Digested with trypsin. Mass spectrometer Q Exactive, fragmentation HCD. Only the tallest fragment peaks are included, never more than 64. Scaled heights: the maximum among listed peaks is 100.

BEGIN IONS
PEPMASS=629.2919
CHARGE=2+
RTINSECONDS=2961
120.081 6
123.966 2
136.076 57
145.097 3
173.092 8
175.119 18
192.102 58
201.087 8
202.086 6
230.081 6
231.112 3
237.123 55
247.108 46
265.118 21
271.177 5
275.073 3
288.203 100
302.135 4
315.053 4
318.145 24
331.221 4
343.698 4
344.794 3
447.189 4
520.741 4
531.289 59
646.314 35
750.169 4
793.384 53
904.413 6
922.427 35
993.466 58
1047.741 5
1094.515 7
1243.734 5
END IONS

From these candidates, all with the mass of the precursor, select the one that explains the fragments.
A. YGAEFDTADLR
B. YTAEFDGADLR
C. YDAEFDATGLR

Answer: B
Compare the matched b and y ions: 3 for A, 9 for B and 3 for C.

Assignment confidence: very strong
Annotated peaks:
imm. F: 120.081
imm. Y: 136.076
internal-TA-CO: 145.097
internal-TA: 173.092
y1+: 175.119
internal-AE: 201.087
a2+: 237.123
b2-H2O+: 247.108
b2+: 265.118
y2-NH3+: 271.177
y2+: 288.203
internal-TAE: 302.135
b3-H2O+: 318.145
b4-H2O+: 447.189
y5+: 531.289
y6+: 646.314
y7+: 793.384
y8-H2O+: 904.413
y8+: 922.427
y9+: 993.466
y10+: 1094.515